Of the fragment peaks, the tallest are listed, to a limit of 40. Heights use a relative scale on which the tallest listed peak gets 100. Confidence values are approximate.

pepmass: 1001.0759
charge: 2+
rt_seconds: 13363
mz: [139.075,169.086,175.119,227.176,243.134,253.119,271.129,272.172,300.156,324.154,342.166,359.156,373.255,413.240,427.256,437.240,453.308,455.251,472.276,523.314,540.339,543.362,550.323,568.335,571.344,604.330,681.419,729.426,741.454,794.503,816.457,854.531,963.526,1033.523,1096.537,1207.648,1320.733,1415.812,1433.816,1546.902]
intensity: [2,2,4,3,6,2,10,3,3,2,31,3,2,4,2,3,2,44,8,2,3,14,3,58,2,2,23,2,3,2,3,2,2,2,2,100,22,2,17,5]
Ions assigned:
mz,ion
175.119,y1 +R
373.255,y3 +VV
543.362,y5 +GI
729.426,y7 +AD
816.457,y8 +S
963.526,y9 +F
1207.648,y11 +PF
604.330,y11^2+
1320.733,y12 +L
1433.816,y13 +L
1546.902,y14 +L
271.129,b2 +(ac)-DI
342.166,b3 +A
455.251,b4 +L
568.335,b5 +L
681.419,b6 +L
794.503,b7 +L
1415.812,y13-H2O
253.119,b2-H2O
324.154,b3-H2O
437.240,b4-H2O
550.323,b5-H2O
243.134,a2
427.256,a4
540.339,a5
227.176,int(LL)
Peptide call: (ac)-DIALLLLPFFSADGIVVR
Confidence: strong
PTMs: acetylation on the N-terminus
Monoisotopic mass: 2000.1346 Da
Mass error: +1.3 ppm
Matched intensity: 91%
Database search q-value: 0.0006
Protein: Dynein heavy chain, cytoplasmic (Dhc64C, P37276)
Taxon: Drosophila melanogaster
Precursor neutral mass: 2000.137 Da
Residues whose order the peaks leave open: D1-I2, P8-F9, A12-D13, G14-I15

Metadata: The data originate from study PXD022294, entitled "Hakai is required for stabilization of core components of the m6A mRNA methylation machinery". Organism of origin: Drosophila melanogaster. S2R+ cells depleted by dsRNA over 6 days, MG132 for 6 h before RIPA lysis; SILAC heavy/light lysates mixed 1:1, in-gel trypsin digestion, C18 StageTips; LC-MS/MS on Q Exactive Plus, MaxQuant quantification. Experimental condition: strain: S2R+; material: cells; genotype: control knockdown (lacZ dsRNA). The enzyme used for digestion was trypsin. Setup: Q Exactive Plus, HCD.